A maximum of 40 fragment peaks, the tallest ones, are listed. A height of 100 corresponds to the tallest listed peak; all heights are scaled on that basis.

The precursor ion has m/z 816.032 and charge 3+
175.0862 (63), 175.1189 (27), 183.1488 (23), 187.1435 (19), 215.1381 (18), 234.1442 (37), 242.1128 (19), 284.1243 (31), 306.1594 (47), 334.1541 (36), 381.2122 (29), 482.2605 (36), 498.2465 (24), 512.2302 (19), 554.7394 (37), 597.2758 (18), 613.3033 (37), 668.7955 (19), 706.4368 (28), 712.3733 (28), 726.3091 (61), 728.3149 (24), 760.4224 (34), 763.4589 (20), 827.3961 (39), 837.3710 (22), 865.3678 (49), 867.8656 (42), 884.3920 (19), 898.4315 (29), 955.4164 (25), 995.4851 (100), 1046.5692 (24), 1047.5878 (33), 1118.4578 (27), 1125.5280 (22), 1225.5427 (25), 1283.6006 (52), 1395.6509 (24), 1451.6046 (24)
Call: FWAH[+57.0215]EHWGLDDPADVMTFSK, probability 60% or FWAHE[+57.0215]HWGLDDPADVMTFSK, probability 5%
Localization is not certain.
Neutral mass: 2445.074 Da
Identified fragments for the leading candidate: [(234.1442, "y2"), (381.2122, "y3"), (482.2605, "y4"), (613.3033, "y5"), (712.3733, "y6"), (827.3961, "y7"), (898.4315, "y8"), (995.4851, "y9"), (498.2465, "y9 2+"), (1225.5427, "y11"), (1395.6509, "y13"), (334.1541, "b2"), (728.3149, "b5"), (865.3678, "b6"), (554.7394, "b8 2+"), (668.7955, "b10 2+"), (1451.6046, "b11"), (726.3091, "b11 2+"), (867.8656, "b14 2+"), (306.1594, "a2"), (284.1243, "internal DPA")]

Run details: The sample material stems from Mus musculus. Experimental condition: genotype: wild type. Cleaved with trypsin. Note that the data were acquired on Q Exactive Plus with HCD fragmentation.